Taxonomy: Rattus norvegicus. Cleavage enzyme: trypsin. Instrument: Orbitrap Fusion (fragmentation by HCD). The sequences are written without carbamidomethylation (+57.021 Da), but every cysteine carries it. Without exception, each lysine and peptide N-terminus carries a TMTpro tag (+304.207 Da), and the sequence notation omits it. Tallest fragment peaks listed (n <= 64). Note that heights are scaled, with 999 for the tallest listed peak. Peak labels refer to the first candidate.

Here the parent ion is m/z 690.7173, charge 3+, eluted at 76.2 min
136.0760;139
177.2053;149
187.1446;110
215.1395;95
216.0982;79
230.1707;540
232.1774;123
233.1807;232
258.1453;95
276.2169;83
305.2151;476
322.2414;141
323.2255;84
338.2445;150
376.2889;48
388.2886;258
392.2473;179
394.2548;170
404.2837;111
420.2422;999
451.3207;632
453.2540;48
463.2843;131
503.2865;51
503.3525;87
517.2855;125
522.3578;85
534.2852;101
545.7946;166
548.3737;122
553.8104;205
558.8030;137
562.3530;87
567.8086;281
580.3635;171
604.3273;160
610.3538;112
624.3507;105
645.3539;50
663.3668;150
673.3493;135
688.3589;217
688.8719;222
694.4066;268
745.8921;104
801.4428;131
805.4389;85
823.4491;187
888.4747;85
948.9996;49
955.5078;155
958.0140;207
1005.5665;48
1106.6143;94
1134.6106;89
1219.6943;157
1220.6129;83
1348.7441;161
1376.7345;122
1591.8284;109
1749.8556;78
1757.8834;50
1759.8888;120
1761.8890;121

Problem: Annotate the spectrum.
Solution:
451.3207,y1 +K
580.3635,y2 +E
694.4066,y3 +N
823.4491,y4 +E
420.2422,b1 +D
453.2540,b5 2+
517.2855,b6 2+ +Q
1134.6106,b7 +T
567.8086,b7 2+
624.3507,b8 2+ +L
1376.7345,b9 +E
688.8719,b9 2+
745.8921,b10 2+ +N
562.3530,y2-H2O
805.4389,y4-H2O
688.3589,b3-NH3
801.4428,b4-NH3
888.4747,b5-NH3
558.8030,b7-H2O 2+
392.2473,a1
1106.6143,a7
1348.7441,a9
187.1446,int(TL-CO)
215.1395,int(TL)
216.0982,int(SQ)
305.2151,tag ion

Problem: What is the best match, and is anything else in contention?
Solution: DRELSQTLENEK 0.99

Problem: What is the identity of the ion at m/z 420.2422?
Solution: That's b1 at m/z 420.2422, in other words the first residue (D), charge 1+.

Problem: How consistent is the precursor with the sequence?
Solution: With a calculated m/z of 690.7156, the error comes to +2.5 ppm.